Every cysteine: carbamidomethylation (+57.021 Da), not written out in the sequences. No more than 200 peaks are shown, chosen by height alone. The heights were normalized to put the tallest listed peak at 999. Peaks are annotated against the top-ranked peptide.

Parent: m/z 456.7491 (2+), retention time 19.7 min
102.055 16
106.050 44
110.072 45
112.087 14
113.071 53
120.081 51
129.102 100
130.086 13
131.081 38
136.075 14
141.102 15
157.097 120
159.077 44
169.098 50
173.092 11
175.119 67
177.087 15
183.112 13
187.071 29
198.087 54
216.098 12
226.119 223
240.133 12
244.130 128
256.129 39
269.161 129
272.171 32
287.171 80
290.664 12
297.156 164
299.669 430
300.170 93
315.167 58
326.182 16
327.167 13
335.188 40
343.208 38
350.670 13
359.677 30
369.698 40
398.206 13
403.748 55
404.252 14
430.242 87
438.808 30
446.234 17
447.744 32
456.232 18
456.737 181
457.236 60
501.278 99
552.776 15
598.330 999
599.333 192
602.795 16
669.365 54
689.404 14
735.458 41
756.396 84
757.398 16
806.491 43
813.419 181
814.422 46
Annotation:
y1 +R: 175.12
y4 +FYL: 598.33
y4++: 299.67
y5 +A: 669.37
y5++: 335.19
b2 +TA: 173.09
b3 +A: 244.13
b4 +A: 315.17
b3-H2O: 226.12
b4-H2O: 297.16
a4: 287.17
parent-H2O++: 447.74
immonium R-NH3: 112.09
immonium F: 120.08
immonium Y: 136.08
y4++ isotope: 300.17
y4 isotope: 599.33
Suggested sequence: TAAAFYLR
P(correct): 65%

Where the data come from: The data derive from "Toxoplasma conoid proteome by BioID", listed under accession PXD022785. The sample under study is from Toxoplasma gondii RH. Experimental condition: strain: RH Δku80 TATi; material: tachyzoites; treatment: biotin; dose: 150 µM; time: 24 h; medium: ED1 medium in human foreskin fibroblasts; extract: streptavidin pulldown. Enzyme: trypsin. MS instrument: Q Exactive.